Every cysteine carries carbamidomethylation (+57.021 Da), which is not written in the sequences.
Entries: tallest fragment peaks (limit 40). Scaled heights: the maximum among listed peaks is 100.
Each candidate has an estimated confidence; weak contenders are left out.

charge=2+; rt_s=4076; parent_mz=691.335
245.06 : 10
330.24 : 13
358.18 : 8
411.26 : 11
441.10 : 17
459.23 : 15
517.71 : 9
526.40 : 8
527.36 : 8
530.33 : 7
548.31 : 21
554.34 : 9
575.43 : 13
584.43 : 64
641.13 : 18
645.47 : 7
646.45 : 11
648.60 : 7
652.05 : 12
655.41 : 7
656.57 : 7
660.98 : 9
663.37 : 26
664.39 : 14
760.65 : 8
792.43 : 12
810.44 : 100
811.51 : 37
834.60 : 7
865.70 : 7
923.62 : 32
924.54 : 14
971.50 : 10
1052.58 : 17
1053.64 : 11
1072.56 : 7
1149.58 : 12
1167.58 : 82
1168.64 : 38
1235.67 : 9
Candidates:
- TIDEIFDHTYK [very high]
Modifications: none
Elemental formula: C63H92N14O21
Share of listed intensity explained: 85%
Protein match: Pyruvate dehydrogenase E1 component subunit alpha (pdhA, Q601D7)
Residues: 343-353
Neutral mass: 1380.655 Da
Peptide ends: one end was not made by the enzyme
Residues the ladder does not order: none
Interpreted peaks: 330.24 b3 | 411.26 y3 | 441.10 b4-H2O | 459.23 b4 | 530.33 y4-H2O | 548.31 y4 | 554.34 b5-H2O | 575.43 y9-H2O++ | 584.43 y9++ | 641.13 y10++ | 645.47 y5-H2O | 663.37 y5 | 664.39 y5 isotope | 792.43 y6-H2O | 810.44 y6 | 811.51 y6 isotope | 834.60 b7 | 923.62 y7 | 924.54 y7 isotope | 971.50 b8 | 1052.58 y8 | 1053.64 y8 isotope | 1072.56 b9 | 1149.58 y9-H2O | 1167.58 y9 | 1168.64 y9 isotope | 1235.67 b10

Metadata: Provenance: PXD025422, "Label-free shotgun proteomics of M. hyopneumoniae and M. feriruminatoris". Species in the dataset: Mesomycoplasma hyopneumoniae 232 and Mycoplasma feriruminatoris. The sample: strain: 232; material: cells; medium: Hayflick medium without glucose with 0.5% sodium pyruvate; time: 48 h growth. Proteins were proteolysed with trypsin. Instrument = LTQ Orbitrap Velos; fragmentation = CID. Fragments were measured at unit resolution, so match them within 0.5 m/z.